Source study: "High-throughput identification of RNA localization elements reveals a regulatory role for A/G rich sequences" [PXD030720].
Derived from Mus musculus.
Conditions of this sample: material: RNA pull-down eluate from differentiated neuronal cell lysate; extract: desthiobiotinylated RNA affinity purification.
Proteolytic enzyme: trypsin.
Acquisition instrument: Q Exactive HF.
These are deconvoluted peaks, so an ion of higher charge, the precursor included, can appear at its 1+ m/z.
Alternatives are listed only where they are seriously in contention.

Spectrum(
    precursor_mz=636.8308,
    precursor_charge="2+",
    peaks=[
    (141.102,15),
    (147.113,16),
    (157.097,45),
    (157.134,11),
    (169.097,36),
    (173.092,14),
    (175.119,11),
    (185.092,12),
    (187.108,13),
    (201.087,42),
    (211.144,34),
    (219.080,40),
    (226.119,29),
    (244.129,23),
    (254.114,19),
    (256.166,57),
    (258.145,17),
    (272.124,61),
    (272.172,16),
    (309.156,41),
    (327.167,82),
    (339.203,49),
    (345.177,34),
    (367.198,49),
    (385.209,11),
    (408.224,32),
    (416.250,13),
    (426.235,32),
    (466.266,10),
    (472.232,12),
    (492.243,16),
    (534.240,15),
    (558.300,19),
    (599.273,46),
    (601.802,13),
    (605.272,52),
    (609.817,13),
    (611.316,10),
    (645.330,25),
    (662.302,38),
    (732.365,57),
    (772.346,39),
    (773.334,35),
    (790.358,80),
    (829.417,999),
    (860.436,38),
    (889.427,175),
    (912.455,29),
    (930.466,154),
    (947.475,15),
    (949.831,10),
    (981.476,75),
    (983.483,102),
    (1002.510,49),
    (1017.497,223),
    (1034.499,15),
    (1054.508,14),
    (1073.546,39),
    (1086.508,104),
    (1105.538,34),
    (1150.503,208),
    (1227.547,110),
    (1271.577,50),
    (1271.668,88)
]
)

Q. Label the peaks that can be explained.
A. 175.119 y1 +R, 272.172 y2 +P, 558.300 y6, 645.330 y7 +S, 732.365 y8 +S, 829.417 y9 +P, 930.466 y10 +T, 1017.497 y11 +S, 157.097 b2 +VG, 256.166 b3 +V, 912.455 y10-H2O, 426.235 b5-H2O, 983.483 b12-H2O, 169.097 internal-VS-H2O, 185.092 internal-PS, 187.108 internal-VS, 226.119 internal-GVS-H2O, 244.129 internal-GVS, 254.114 internal-PSS-H2O, 272.124 internal-PSS, 327.167 internal-AASP, 345.177 internal-GVST, 385.209 internal-VSTP

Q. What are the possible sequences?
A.
  VGVSTPSSGAASPR (near certain, 99%)

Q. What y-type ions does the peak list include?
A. y1, y2, y6, y7, y8, y9, y10 and y11.

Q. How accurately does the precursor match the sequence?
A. +0.1 ppm, based on a calculated m/z of 636.8308.

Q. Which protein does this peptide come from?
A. SLAIN motif-containing protein 2 (Slain2, Q8CI08), residues 52 to 65.